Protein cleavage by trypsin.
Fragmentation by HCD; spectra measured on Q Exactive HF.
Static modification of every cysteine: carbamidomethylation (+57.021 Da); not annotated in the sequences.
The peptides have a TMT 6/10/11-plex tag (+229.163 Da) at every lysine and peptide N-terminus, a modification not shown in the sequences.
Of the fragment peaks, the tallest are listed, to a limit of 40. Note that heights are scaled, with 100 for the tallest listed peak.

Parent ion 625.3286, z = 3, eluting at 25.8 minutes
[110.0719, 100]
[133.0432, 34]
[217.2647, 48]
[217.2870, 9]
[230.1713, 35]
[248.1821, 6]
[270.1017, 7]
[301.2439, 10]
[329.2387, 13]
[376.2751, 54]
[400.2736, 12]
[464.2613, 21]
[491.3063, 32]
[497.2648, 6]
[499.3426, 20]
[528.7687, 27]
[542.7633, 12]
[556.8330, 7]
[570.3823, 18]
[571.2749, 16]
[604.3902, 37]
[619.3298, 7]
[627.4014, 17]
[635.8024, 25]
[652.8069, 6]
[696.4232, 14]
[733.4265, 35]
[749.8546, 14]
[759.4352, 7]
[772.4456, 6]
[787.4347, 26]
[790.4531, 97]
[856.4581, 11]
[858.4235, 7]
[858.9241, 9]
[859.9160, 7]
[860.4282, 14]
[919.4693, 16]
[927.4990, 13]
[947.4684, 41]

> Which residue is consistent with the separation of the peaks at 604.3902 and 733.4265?
Gap: 129.0363 | Match: glutamate (E) | Residue mass: 129.0426

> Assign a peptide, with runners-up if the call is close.
VAVAGCCHGELDK [99%]

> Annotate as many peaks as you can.
immonium H = 110.07; immonium C(cam) = 133.04; cleaved tag = 230.17; a1 = 301.24; b1 = 329.24; y1 = 376.28; b2 = 400.27; y6^2+ = 464.26; y2 = 491.31; b3 = 499.34; b8^2+ = 542.76; b4 = 570.38; b9^2+ = 571.27; y3 = 604.39; precursor-18^3+ = 619.33; b5 = 627.40; b10^2+ = 635.80; y9^2+ = 652.81; y4 = 733.43; b12^2+ = 749.85; a6 = 759.44; y5-18 = 772.45; b6 = 787.43; y5 = 790.45; a7 = 919.47; y6 = 927.50; b7 = 947.47

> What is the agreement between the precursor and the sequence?
The m/z calculates to 625.3270, so the error is +2.6 ppm.

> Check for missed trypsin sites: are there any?
No, none.

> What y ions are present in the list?
y1, y2, y3, y4, y5, y6 and y9.